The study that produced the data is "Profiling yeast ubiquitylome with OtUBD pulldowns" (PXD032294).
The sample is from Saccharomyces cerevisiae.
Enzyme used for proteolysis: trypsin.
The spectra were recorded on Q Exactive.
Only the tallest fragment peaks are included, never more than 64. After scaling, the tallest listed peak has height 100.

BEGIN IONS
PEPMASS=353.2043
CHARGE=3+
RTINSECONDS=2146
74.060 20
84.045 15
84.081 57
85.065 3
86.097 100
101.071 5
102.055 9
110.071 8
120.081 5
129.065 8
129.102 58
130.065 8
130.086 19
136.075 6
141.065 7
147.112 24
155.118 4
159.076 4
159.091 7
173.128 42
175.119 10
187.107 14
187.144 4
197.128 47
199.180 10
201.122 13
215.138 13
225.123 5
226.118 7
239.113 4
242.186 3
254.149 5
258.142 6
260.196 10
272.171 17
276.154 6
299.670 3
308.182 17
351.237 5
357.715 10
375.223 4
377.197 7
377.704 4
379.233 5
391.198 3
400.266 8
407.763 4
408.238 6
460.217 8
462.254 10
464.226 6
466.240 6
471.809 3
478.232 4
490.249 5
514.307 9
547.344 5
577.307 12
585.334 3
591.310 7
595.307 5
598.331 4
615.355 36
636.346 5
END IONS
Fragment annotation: 74.060 immonium T; 84.045 immonium E-18; 84.081 immonium K-17; 86.097 immonium L/I; 102.055 a1; 175.119 y1; 215.138 a2; 225.123 b2-18; 272.171 y2; 299.670 y5-17^2; 308.182 y5^2; 357.715 y6^2; 400.266 y3; 408.238 y7^2; 514.307 y4; 598.331 y5-17; 615.355 y5
Ranked matches:
1. ELTVTNKPR: 99%
Theoretical neutral mass: 1056.5928 Da; Explained intensity: 43%; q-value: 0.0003; Organism: Saccharomyces cerevisiae; Precursor neutral mass: 1056.591 Da